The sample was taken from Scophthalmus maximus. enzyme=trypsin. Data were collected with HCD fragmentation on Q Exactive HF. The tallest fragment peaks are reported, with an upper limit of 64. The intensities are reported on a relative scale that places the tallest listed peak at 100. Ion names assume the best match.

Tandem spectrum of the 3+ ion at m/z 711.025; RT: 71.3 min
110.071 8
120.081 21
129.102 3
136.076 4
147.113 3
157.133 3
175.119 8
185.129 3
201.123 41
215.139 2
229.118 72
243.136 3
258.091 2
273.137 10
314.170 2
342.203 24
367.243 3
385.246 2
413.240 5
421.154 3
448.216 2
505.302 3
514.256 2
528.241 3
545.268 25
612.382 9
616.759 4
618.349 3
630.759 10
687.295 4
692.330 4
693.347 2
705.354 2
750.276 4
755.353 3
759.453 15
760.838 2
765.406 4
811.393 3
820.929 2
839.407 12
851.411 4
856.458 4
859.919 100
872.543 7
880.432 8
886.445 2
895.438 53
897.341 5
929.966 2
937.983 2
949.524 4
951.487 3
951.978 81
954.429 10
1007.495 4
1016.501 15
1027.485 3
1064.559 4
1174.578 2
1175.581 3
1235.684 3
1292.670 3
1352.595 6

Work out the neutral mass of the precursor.
Take the m/z, subtract 1.00728, multiply what remains by 3, and you get 2130.053 Da.

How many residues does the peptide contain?
The peptide has 18 residues.

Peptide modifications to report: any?
None to report.

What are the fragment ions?
175.12: y1 +R | 448.22: y4 +GSE | 545.27: y5 +P | 273.14: y5 2+ | 839.41: y7 +FF | 954.43: y8 +D | 1352.60: y11 +PWD | 811.39: y13 2+ +LR | 859.92: y14 2+ +P | 895.44: y15 2+ +A | 951.98: y16 2+ +L | 1016.50: y17 2+ +E | 229.12: b2 +VE | 342.20: b3 +L | 413.24: b4 +A | 1292.67: b11 | 528.24: y5-NH3 | 851.41: y14-NH3 2+ | 1007.50: y17-H2O 2+ | 201.12: a2 | 385.25: a4 | 705.35: precursor-NH3 3+ | 157.13: int. LA-CO | 185.13: int. LA | 215.14: int. EL-CO | 243.14: int. EL | 314.17: int. ELA | 367.24: int. PLR | 765.41: int. PLRPWD | 120.08: immonium F

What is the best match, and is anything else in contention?
1. VELAPLRPWDDFFPGSER	99%

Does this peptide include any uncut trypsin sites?
Count: 0.